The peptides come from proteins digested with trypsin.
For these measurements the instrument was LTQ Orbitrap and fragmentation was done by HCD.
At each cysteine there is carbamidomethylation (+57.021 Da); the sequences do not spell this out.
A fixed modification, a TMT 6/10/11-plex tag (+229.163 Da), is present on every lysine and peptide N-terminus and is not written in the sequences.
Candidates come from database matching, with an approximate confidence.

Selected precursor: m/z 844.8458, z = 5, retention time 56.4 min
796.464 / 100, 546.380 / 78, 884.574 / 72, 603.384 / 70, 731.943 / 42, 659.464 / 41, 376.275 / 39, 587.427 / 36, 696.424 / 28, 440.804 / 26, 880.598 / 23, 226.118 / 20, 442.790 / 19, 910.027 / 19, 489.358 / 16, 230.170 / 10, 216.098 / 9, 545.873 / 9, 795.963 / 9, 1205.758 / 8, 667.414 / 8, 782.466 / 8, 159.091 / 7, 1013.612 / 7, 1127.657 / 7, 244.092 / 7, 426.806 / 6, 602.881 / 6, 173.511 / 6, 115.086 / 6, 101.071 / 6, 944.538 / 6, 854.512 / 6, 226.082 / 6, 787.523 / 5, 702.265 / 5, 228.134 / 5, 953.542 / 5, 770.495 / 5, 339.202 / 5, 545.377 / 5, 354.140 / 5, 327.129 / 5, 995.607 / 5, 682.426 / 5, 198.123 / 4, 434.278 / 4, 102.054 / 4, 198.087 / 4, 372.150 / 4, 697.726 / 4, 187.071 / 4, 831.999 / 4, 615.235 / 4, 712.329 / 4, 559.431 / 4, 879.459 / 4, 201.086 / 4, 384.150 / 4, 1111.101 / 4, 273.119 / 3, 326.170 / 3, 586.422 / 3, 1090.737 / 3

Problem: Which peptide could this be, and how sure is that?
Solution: KPPVPLDWAEVQSQGEETNASDQQNEPQLGLK [very high]

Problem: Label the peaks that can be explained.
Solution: 101.071 imm Q, 102.054 imm E, 159.091 imm W, 187.071 internal-GE, 198.087 internal-QS-18, 198.123 internal-PQ-28, 201.086 internal-AE, 216.098 internal-QS, 226.118 internal-PQ, 228.134 internal-VQ, 230.170 tag ion, 244.092 internal-DQ, 273.119 internal-SQG, 326.170 internal-PLD, 339.202 internal-PQL, 372.150 internal-DQQ, 376.275 y(1), 434.278 y(6)-17^2, 440.804 b(4)^2, 442.790 y(6)^2, 489.358 y(2), 545.873 b(6)^2, 546.380 y(3), 559.431 a(1), 587.427 b(1), 603.384 b(7)^2, 659.464 y(4), 696.424 b(8)^2, 712.329 internal-PLDWAE, 731.943 b(9)^2, 770.495 y(5)-17, 787.523 y(5), 796.464 b(10)^2, 880.598 b(4), 884.574 y(6), 910.027 b(12)^2, 944.538 b(13)-18^2, 953.542 b(13)^2, 995.607 y(7)-18, 1013.612 y(7), 1090.737 b(6), 1127.657 y(8), 1205.758 b(7)

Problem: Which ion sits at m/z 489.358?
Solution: The peak at m/z 489.358 is the ion y(2), which here means the last 2 residues (LK), charge 1+.